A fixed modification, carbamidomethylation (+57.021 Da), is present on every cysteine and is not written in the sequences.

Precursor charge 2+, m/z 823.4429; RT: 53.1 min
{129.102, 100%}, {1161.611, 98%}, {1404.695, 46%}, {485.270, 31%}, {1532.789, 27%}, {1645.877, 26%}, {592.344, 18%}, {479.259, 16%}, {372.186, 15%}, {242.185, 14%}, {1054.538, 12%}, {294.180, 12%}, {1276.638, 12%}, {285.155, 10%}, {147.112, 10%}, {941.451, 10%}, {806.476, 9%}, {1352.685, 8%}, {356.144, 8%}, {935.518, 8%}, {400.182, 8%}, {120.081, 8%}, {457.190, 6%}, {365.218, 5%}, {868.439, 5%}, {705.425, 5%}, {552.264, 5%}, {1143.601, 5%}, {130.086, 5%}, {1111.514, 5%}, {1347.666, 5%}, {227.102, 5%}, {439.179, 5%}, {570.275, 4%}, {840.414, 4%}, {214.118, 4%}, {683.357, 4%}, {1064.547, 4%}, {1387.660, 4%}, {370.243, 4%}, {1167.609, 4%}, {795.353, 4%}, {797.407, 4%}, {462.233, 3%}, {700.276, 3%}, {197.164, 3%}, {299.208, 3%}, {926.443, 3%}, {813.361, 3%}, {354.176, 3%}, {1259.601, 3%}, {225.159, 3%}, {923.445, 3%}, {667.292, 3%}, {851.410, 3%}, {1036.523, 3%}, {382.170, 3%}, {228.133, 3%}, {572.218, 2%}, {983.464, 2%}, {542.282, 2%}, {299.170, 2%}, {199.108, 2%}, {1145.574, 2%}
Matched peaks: 129.102 (y1-H2O+), 1161.611 (y10+), 1404.695 (y13+), 485.270 (b5+), 1532.789 (y14+), 1645.877 (parent+), 592.344 (y5+), 479.259 (y4+), 372.186 (int(KGAD)), 242.185 (b2+), 1054.538 (b10+), 294.180 (y2+), 1276.638 (y11+), 147.112 (y1+), 941.451 (b9+), 806.476 (y7+), 1352.685 (b13+), 356.144 (int(PEE)), 935.518 (y8+), 120.081 (immonium F), 457.190 (int(PEET)), 365.218 (y3+), 705.425 (y6+), 1143.601 (y10-H2O+), 130.086 (y1-NH3+), 1347.666 (y12+), 227.102 (int(PE)), 570.275 (int(PEETI)), 840.414 (b8+), 683.357 (int(PEETIL)), 1064.547 (y9+), 1387.660 (y13-NH3+), 370.243 (b4+), 1167.609 (b11+), 462.233 (y4-NH3+), 299.208 (b3+), 1259.601 (y11-NH3+), 225.159 (b2-NH3+), 923.445 (b9-H2O+), 1036.523 (b10-H2O+), 228.133 (int(LN)), 299.170 (int(LNA)), 199.108 (int(PE-CO))
Peptide call: LKGADPEETILNAFK
Certainty: almost certain
Modifications: none
Precursor mass error: -0.6 ppm
Matched intensity: 88%
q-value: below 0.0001
Source protein: Myosin regulatory light chain 2, ventricular/cardiac muscle isoform (Myl2, P51667)
Neutral mass: 1644.871 Da
Residues whose order the peaks leave open: none

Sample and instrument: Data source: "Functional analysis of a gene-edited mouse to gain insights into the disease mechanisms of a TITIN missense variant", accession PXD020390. The sample was obtained from Mus musculus. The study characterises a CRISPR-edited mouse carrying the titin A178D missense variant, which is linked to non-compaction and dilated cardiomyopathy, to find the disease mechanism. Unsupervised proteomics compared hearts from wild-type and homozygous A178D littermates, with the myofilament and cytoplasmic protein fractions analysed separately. Recorded for this sample: material: heart. Digested with trypsin. The measurements were made on Q Exactive.